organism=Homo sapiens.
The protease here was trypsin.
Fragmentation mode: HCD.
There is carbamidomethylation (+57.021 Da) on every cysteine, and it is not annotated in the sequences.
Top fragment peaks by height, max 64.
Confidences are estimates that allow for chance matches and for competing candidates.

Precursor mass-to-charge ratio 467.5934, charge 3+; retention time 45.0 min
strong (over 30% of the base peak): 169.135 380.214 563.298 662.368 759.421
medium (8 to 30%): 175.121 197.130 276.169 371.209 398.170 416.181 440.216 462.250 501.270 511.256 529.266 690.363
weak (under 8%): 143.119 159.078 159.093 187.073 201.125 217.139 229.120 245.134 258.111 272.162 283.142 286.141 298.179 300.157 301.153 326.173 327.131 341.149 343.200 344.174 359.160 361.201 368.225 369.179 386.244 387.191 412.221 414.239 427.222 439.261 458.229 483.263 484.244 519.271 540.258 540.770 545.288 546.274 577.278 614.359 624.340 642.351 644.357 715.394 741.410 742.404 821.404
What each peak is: 159.078 internal TG, 159.093 immonium W, 169.135 internal PV-CO, 175.121 y1+, 187.073 internal DA, 197.130 internal PV, 201.125 a2+, 229.120 b2+, 258.111 internal DAA, 272.162 a3+, 298.179 internal PVT, 300.157 b3+, 301.153 internal AATG, 343.200 internal ATGI, 344.174 y2-NH3+, 359.160 internal DAAT, 361.201 y2+, 371.209 y6-H2O++, 380.214 y6++, 462.250 y3+, 501.270 a6+, 511.256 b6-H2O+, 529.266 b6+, 545.288 y4-H2O+, 546.274 y4-NH3+, 563.298 y4+, 614.359 a7+, 624.340 b7-H2O+, 642.351 b7+, 644.357 y5-H2O+, 662.368 y5+, 741.410 y6-H2O+, 759.421 y6+
Proposed peptide: IDAATGIPVTTWR
ID confidence: firm, 99%
Formula: C63H101N17O19
Calculated monoisotopic mass: 1399.7460 Da
Error: +8.8 ppm
Backbone bonds with an ion: 9 of 12
Order not shown by the fragments: I1-D2, A4-G6